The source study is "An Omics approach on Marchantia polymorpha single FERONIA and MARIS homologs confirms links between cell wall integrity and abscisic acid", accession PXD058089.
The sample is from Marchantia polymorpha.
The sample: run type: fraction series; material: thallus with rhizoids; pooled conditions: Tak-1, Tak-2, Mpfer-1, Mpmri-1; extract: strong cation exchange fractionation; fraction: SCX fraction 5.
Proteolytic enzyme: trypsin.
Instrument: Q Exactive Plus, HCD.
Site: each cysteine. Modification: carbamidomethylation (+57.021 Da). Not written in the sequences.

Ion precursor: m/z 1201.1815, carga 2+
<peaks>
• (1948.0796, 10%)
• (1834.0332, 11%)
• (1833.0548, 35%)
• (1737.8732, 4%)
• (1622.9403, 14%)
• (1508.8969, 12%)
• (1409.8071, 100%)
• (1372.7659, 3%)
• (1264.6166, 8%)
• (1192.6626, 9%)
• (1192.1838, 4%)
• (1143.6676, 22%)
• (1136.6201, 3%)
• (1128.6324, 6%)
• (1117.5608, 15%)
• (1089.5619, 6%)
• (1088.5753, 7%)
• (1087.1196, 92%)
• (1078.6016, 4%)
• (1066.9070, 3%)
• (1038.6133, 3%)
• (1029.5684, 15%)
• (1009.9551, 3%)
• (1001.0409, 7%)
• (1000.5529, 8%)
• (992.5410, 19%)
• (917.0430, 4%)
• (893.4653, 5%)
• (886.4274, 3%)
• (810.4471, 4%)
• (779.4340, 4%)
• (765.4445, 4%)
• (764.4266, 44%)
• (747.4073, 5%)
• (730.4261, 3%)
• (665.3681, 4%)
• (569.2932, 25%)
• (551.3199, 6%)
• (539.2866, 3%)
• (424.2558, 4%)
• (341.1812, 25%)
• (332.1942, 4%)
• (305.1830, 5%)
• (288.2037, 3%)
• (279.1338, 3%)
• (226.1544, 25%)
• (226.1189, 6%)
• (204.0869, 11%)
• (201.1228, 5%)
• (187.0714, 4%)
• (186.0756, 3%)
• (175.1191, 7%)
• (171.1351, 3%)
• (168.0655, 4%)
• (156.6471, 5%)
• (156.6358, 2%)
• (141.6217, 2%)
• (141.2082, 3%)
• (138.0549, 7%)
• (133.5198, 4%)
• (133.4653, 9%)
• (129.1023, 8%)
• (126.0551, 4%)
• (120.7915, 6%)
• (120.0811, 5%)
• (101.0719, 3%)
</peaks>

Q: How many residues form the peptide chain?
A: Length: 23 residues.

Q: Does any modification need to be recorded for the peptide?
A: None.

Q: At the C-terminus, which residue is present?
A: The residue is arginine (R).

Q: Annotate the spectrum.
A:
- 175.12: y1+
- 288.20: y2+
- 730.43: y7+
- 1029.57: y10+
- 1128.63: y11+
- 1409.81: y14+
- 1508.90: y15+
- 1622.94: y16+
- 1833.05: y18+
- 917.04: y18++
- 1948.08: y19+
- 1038.61: y20++
- 1087.12: y21++
- 1143.67: y22++
- 569.29: b5+
- 779.43: b7+
- 893.47: b8+
- 992.54: b9+
- 1372.77: b13+
- 1078.60: y21-NH3++
- 201.12: a2+
- 1192.18: prec-H2O++
- 1192.66: prec-NH3++
- 187.07: internal GE
- 226.15: internal PK
- 341.18: internal PKD
- 424.26: internal PINV
- 551.32: internal PKDPI

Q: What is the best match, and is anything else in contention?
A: DIPKDPINVPIAVGEINGATVLR, 99%